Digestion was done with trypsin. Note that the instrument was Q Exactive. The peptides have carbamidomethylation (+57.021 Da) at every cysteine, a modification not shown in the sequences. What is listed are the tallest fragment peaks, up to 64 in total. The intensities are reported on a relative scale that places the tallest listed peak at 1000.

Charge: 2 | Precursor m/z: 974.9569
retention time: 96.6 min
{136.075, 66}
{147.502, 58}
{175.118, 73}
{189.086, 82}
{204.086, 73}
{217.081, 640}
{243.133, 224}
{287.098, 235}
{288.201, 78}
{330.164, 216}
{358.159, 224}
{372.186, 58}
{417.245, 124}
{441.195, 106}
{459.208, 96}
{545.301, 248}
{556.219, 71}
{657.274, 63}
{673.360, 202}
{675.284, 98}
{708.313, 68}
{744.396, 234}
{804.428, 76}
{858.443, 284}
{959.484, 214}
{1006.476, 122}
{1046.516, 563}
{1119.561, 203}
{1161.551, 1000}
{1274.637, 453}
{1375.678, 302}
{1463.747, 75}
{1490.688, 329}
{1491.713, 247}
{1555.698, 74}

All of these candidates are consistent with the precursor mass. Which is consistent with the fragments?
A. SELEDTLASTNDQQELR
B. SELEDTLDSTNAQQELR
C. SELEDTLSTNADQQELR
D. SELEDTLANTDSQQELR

B, i.e. SELEDTLDSTNAQQELR.

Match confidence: high
Assigned peaks: 175.118 y1, 288.201 y2, 417.245 y3, 545.301 y4, 673.360 y5, 744.396 y6, 858.443 y7, 959.484 y8, 1046.516 y9, 1161.551 y10, 1274.637 y11, 1375.678 y12, 1490.688 y13, 217.081 b2, 330.164 b3, 459.208 b4, 675.284 b6, 441.195 b4-H2O, 556.219 b5-H2O, 657.274 b6-H2O, 189.086 a2, 243.133 int(EL), 358.159 int(LED)